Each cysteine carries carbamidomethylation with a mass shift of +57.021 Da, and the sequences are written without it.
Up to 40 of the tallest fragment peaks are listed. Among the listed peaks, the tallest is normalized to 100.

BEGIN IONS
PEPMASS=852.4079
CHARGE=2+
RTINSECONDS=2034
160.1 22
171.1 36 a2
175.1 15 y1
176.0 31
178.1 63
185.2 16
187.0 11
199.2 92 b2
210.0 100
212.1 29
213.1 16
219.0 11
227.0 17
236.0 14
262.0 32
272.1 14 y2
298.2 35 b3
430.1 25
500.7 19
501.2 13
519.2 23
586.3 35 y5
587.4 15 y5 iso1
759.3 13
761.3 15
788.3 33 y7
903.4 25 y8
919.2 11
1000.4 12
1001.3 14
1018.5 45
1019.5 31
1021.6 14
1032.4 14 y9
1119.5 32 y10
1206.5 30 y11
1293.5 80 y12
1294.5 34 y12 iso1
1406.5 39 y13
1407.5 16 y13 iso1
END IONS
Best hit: VVVISSSEDSDAENPR (very strong, 99%)
Mods: none
Calculated monoisotopic mass: 1702.8010 Da
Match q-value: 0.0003
Precursor neutral mass: 1702.801 Da
Order not fixed by the main ion series: S10-D11, A12-N14

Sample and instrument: Proteins were cut into peptides with trypsin. The experiment used HCD for fragmentation. Fragment masses are of low resolution, good to about 0.5 m/z.